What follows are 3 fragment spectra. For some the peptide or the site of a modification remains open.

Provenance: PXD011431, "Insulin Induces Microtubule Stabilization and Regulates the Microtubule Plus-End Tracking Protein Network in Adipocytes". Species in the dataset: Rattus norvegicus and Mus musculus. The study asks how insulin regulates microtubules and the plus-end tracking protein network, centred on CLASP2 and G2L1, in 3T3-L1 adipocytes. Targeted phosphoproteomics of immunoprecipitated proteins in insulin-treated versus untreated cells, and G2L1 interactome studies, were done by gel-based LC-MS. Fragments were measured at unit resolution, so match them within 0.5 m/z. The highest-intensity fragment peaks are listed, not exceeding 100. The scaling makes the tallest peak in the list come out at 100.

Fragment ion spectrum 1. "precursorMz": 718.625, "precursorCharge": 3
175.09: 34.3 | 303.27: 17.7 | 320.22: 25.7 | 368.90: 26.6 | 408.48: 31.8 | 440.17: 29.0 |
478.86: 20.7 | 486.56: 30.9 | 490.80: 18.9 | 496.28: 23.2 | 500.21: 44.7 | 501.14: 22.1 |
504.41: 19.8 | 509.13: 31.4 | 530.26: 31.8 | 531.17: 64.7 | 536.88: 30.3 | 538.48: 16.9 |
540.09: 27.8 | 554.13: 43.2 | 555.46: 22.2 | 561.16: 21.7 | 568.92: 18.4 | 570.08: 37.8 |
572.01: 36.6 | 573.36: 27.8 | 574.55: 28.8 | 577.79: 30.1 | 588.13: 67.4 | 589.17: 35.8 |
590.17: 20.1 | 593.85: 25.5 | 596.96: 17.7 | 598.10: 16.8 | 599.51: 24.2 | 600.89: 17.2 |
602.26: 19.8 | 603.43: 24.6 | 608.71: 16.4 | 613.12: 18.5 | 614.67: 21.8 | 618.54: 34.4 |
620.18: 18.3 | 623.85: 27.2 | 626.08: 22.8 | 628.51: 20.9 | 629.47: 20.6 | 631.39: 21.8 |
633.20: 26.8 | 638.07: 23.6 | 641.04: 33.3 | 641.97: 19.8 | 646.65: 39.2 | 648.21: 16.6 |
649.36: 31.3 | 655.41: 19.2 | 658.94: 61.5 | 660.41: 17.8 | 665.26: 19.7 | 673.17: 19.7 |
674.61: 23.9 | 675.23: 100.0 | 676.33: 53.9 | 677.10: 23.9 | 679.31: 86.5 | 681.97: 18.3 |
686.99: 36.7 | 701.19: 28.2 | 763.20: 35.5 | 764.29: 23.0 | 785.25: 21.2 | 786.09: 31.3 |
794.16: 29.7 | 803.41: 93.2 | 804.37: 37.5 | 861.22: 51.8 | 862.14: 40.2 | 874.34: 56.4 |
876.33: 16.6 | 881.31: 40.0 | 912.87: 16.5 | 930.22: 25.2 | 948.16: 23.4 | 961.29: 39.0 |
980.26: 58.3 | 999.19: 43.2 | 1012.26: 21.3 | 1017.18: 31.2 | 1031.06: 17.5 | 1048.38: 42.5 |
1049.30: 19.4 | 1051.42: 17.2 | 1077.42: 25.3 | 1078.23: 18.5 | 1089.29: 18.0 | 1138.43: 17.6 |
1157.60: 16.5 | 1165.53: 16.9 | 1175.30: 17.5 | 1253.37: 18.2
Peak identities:
m/z 175.09: y1
m/z 531.17: y5
m/z 588.13: y6
m/z 675.23: y7
m/z 874.34: y9
m/z 961.29: y10
m/z 1048.38: y11
m/z 999.19: y20²⁺
m/z 320.22: b2
m/z 861.22: b7
m/z 948.16: b8
m/z 554.13: b10²⁺
m/z 785.25: y8-H2O
m/z 561.16: b5-H3PO4
m/z 648.21: b6-H3PO4
m/z 930.22: b8-H2O
m/z 1175.30: b11-H2O
m/z 1253.37: b13-H3PO4
m/z 641.04: b12²⁺ or b5-H2O
m/z 763.20: b7-H3PO4 or b16-H3PO4²⁺
m/z 1049.30: y11+i
Ranking: {"RYS[Phospho]GDSDSSASSAQSGPMGAR": "probable"}
Calculated monoisotopic mass: 2152.8481 Da
Share of listed intensity explained: 27%
Backbone bonds with an ion: 11 of 20
Neutral mass: 2152.853 Da
Residues the ladder does not order: S3-D7, S9-A10, A13-Q14, P17-A20

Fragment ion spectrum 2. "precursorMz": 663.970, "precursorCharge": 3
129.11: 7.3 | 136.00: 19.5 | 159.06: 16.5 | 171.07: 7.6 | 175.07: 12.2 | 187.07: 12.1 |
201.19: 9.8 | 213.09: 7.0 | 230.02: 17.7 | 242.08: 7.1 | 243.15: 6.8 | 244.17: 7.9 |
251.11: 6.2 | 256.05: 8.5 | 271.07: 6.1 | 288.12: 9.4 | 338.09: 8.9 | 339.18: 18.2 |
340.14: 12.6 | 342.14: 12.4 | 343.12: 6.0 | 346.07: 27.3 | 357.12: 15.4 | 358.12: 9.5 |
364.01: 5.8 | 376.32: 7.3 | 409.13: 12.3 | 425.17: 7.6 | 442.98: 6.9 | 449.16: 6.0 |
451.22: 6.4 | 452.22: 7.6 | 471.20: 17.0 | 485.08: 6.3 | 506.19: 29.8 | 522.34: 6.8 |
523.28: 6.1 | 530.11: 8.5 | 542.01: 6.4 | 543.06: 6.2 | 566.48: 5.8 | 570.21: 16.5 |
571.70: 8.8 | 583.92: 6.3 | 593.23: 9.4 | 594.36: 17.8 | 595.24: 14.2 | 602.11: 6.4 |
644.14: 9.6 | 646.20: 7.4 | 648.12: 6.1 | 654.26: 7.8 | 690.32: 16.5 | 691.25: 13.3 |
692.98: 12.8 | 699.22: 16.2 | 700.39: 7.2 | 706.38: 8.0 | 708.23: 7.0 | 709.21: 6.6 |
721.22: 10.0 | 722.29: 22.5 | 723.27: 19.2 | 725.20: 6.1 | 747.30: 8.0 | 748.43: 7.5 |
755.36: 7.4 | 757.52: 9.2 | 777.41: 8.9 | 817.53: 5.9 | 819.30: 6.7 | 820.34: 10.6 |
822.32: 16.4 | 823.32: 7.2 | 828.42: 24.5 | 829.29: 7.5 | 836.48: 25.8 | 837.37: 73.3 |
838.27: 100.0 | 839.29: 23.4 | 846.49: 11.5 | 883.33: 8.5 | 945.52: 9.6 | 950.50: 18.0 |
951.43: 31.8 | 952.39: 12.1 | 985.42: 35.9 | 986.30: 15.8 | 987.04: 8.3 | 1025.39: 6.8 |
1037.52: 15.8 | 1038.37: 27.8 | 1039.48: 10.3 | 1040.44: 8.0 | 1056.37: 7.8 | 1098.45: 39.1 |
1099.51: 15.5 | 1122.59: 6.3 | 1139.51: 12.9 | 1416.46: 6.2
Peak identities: none
Ranking: unassigned
Neutral mass: 1988.888 Da

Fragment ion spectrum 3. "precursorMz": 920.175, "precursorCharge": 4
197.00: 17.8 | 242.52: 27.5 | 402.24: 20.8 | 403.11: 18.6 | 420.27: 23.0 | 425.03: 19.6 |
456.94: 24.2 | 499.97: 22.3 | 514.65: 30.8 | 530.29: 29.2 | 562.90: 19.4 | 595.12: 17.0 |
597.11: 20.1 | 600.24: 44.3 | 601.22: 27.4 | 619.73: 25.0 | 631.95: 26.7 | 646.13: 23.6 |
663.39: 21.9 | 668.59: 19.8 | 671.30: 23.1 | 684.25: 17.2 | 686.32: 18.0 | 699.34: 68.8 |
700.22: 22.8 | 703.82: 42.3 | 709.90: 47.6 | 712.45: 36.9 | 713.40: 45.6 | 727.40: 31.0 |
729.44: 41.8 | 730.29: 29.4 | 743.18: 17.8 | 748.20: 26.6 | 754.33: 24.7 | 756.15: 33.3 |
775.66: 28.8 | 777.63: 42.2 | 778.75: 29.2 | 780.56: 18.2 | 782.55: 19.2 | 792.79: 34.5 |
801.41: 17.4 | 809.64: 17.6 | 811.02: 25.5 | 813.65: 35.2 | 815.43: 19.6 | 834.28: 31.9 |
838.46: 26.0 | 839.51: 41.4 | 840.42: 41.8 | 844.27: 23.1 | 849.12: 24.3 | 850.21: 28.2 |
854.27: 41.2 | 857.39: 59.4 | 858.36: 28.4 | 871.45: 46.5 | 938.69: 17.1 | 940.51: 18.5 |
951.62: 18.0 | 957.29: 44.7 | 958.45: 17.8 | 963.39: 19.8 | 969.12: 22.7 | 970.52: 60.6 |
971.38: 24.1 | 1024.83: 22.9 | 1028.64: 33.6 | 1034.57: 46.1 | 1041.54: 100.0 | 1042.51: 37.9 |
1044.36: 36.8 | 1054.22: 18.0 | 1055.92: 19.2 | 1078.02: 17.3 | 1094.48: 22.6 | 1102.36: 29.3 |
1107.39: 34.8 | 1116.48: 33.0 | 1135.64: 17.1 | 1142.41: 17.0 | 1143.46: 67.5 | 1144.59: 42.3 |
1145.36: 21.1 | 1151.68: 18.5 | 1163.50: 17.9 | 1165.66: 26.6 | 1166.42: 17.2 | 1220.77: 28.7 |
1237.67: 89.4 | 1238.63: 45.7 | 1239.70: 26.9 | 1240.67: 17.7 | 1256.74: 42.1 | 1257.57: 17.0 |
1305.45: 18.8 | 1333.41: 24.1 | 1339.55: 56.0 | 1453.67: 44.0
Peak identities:
m/z 402.24: y3
m/z 530.29: y4
m/z 729.44: y6
m/z 857.39: y7
m/z 970.52: y8
m/z 1041.54: y9
m/z 1237.67: y11
m/z 600.24: b6
m/z 699.34: b7
m/z 957.29: b10
m/z 514.65: b11²⁺
m/z 1143.46: b12
m/z 840.42: b16²⁺
m/z 839.51: y7-H2O
m/z 1339.55: b14-H3PO4
m/z 671.30: a7
m/z 815.43: a9
m/z 700.22: b7+i
m/z 858.36: y7+i
m/z 958.45: b10+i
m/z 971.38: y8+i
m/z 1042.51: y9+i
m/z 1144.59: b12+i
m/z 1238.63: y11+i
Ranking: {"RGNNSAVGSNADLT[Phospho]IEEDEEEEPVALQQAQQVR at M+1": "probable"}
Calculated monoisotopic mass: 3675.6650 Da
Share of listed intensity explained: 35%
Backbone bonds with an ion: 13 of 32
Neutral mass: 3676.671 Da (M+1 peak)
Residues the ladder does not order: R1-A6, G8-N10, L13-E16, E17-E22, P23-V24, Q28-A29, Q31-R33